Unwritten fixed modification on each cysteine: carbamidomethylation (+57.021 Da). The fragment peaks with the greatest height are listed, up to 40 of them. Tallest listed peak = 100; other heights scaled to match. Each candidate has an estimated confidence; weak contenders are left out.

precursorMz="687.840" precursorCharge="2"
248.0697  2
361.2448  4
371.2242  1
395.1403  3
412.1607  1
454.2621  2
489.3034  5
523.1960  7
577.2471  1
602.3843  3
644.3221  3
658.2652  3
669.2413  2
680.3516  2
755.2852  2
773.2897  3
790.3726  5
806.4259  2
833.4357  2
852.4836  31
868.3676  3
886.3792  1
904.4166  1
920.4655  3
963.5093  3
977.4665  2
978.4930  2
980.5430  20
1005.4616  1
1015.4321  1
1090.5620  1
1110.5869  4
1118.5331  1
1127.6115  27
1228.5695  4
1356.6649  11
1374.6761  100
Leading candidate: SCFQYSIQK(hib)K (fairly high, 90%)
Elemental formula: C61H95N15O19S
Matched intensity: 84%
Bonds covered: 8 of 9
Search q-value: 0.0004
From protein: Isocitrate dehydrogenase [NADP], mitochondrial (Idh2, P54071)
Protein's organism: Mus musculus
Measured neutral mass: 1373.665 Da
Cleavage: one end was not made by the enzyme
Residues the ladder does not order: Y5-S6
Fragment matches:
248.0697  2 <b2>
361.2448  4 <y2>
371.2242  1 <?>
395.1403  3 <b3>
412.1607  1 <?>
454.2621  2 <?>
489.3034  5 <y3>
523.1960  7 <b4>
577.2471  1 <?>
602.3843  3 <y4>
644.3221  3 <y9^2>
658.2652  3 <?>
669.2413  2 <b5-NH3>
680.3516  2 <?>
755.2852  2 <b6-H2O>
773.2897  3 <b6>
790.3726  5 <?>
806.4259  2 <?>
833.4357  2 <?>
852.4836  31 <y6>
868.3676  3 <b7-H2O>
886.3792  1 <b7>
904.4166  1 <?>
920.4655  3 <?>
963.5093  3 <y7-NH3>
977.4665  2 <?>
978.4930  2 <?>
980.5430  20 <y7>
1005.4616  1 <?>
1015.4321  1 <?>
1090.5620  1 <?>
1110.5869  4 <y8-NH3>
1118.5331  1 <?>
1127.6115  27 <y8>
1228.5695  4 <b9>
1356.6649  11 <?>
1374.6761  100 <precursor>

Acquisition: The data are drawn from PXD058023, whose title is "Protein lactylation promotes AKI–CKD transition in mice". The material is from Mus musculus. Conditions of this sample: material: kidney. For digestion, trypsin was used. The data come from timsTOF Pro. Processing: isotope clusters collapsed and converted to charge 1; other peaks left as measured.